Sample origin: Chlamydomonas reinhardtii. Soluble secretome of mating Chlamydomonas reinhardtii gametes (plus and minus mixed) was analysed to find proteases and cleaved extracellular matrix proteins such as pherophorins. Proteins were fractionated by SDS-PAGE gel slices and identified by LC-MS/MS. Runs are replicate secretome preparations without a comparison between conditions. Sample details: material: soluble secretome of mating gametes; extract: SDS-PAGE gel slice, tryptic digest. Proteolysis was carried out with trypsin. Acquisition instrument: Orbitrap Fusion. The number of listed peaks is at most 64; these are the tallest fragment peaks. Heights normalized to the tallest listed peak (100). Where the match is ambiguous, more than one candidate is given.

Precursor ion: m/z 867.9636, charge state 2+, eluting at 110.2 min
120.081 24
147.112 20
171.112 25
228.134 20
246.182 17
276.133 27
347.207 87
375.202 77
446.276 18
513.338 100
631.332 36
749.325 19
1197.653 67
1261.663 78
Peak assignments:
120.081  F immonium
147.112  y1
171.112  b2
228.134  b3
246.182  y2
276.133  AGF internal
347.207  a4
375.202  b4
513.338  y5
631.332  y11 2+
749.325  PM[Oxidation]YNNI internal
1197.653  y11-CH4SO
1261.663  y11
Match: VAGFVPM[Oxidation]YNNIPGLVK
Posterior probability: 90%
PTMs: oxidation on M7
Formula: C81H127N19O21S
Calculated mass: 1733.9175 Da
Precursor mass error: -2.8 ppm
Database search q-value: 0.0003
Protein match: Uncharacterized protein (CHLRE_12g561500v5, A8JHN0)
Residues: 101-116
Species: Chlamydomonas reinhardtii
Observed mass: 1733.913 Da
Order not fixed by the main ion series: V1-A2, P6-I11, P12-L14